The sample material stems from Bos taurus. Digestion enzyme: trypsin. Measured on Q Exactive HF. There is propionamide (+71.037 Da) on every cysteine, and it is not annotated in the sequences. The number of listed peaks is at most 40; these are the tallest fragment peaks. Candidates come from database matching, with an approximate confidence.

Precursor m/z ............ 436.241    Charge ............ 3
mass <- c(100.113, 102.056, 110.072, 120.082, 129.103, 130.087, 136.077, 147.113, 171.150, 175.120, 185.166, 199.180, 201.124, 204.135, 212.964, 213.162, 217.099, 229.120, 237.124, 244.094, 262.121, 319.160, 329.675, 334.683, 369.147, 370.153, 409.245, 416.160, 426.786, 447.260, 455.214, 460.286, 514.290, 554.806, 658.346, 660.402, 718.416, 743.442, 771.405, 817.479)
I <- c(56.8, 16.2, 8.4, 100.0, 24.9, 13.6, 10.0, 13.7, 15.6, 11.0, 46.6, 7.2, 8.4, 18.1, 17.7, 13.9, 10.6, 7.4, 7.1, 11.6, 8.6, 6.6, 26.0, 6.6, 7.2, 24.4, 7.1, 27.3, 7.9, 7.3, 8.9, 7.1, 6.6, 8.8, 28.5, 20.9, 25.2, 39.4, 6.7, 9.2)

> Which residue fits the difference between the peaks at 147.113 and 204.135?
Here the gap is 57.022, a match for glycine (G) with its residue mass of 57.021.

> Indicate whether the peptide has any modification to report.
No.

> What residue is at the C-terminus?
Lysine, i.e. K.

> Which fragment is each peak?
102.06 -> immonium E; 120.08 -> immonium F; 129.10 -> y1-H2O+; 130.09 -> y1-NH3+; 147.11 -> y1+; 204.14 -> y2+; 262.12 -> b2+; 319.16 -> y3+; 409.25 -> y8++; 447.26 -> y4+; 514.29 -> y10-H2O++; 718.42 -> y7+; 817.48 -> y8+

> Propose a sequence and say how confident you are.
#1 FNEVVSALKDGK | 90%